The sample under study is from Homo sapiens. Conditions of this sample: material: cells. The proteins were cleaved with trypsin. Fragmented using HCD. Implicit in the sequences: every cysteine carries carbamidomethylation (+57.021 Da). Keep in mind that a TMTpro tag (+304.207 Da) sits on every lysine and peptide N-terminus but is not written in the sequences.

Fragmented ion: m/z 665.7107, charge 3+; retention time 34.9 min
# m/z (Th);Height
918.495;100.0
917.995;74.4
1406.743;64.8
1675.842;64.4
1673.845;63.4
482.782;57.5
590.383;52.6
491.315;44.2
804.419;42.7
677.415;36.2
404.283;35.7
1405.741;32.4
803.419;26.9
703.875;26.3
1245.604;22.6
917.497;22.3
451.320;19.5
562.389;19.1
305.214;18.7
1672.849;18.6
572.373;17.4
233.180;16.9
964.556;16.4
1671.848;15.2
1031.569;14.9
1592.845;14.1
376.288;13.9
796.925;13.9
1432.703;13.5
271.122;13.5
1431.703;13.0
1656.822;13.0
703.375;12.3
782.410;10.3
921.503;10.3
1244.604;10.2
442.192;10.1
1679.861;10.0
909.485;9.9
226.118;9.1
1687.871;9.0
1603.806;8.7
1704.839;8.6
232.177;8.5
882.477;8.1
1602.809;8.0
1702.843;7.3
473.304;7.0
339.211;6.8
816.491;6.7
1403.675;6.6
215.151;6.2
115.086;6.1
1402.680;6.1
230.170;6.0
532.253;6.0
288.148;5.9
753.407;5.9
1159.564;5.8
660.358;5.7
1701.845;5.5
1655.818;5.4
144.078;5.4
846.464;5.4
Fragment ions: y1 = 451.32, y3 = 677.42, y3^2 = 339.21, y5 = 964.56, y5^2 = 482.78, y9 = 1405.74, y9^2 = 703.38, b1 = 404.28, b2 = 491.32, b3 = 590.38, b7 = 1031.57, y4-NH3 = 816.49, b2-H2O = 473.30, b3-H2O = 572.37, a1 = 376.29, a3 = 562.39, int. PQTD = 442.19, whole tag = 305.21
Rank 1: VSVPQTDMRPEK
Confidence: 99%
Lower-ranked matches: none in contention
Mods: only the fixed ones
Formula: C74[13C]14H149N19[15N]4O26S
Precursor mass error: -0.7 ppm
Explained intensity: 33%
Bonds covered: 6 of 11
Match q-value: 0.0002
From protein: Integrin beta-4 (ITGB4, P16144)
Order taken from the database: P4-D7, M8-R9, P10-E11